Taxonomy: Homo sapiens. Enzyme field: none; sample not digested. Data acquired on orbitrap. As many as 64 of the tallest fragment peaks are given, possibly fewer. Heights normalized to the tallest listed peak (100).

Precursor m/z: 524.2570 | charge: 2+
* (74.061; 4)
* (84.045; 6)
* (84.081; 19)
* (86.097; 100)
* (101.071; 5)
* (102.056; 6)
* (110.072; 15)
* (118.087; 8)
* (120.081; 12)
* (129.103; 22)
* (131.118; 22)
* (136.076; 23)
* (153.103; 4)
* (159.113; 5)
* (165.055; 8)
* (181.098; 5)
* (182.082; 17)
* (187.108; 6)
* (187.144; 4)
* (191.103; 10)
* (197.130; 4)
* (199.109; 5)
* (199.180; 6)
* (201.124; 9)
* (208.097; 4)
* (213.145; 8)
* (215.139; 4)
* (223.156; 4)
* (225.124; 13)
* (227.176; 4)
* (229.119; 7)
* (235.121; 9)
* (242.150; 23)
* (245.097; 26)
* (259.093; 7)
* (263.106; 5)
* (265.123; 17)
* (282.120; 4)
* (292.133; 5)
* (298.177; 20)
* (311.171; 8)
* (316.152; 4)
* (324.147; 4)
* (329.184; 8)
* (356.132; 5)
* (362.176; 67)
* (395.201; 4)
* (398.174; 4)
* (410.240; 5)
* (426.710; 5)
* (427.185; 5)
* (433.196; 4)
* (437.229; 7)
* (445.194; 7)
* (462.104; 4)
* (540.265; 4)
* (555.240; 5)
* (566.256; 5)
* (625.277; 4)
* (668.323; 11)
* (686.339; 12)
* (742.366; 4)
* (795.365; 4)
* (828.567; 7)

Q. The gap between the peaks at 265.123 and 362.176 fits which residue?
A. The step is 97.053; proline (P) has residue mass 97.053 and matches it.

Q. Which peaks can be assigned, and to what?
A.
  84.045 immonium E-H2O
  86.097 immonium L/I
  101.071 immonium Q
  102.056 immonium E
  118.087 y1
  159.113 internal-SV-CO
  187.108 internal-SV
  201.124 y2-CH4SO
  225.124 b2-NH3
  229.119 internal-VE
  242.150 b2
  245.097 internal-PM[+15.9949]
  259.093 internal-EE
  265.123 y2
  298.177 y3-CH4SO
  311.171 b3-H2O
  316.152 internal-SVE
  329.184 b3
  362.176 y3
  410.240 b4-H2O
  445.194 internal-SVEE
  540.265 b5-NH3
  668.323 b6-H2O
  686.339 b6
  742.366 y7-CH4SO

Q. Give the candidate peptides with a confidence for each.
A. {"LQSVEEPM[+15.9949]V": "high, 99%"}

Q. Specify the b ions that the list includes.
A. b2, b3 and b6.

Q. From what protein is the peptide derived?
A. COMM domain-containing protein 4 (COMMD4, Q9H0A8), residues 147 to 155.

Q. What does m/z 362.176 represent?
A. mz=362.176; ion=y3; description=the last 3 residues (PMV), charge 1+

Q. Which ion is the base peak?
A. m/z 86.097, ion immonium L/I, the immonium ion of leucine or isoleucine.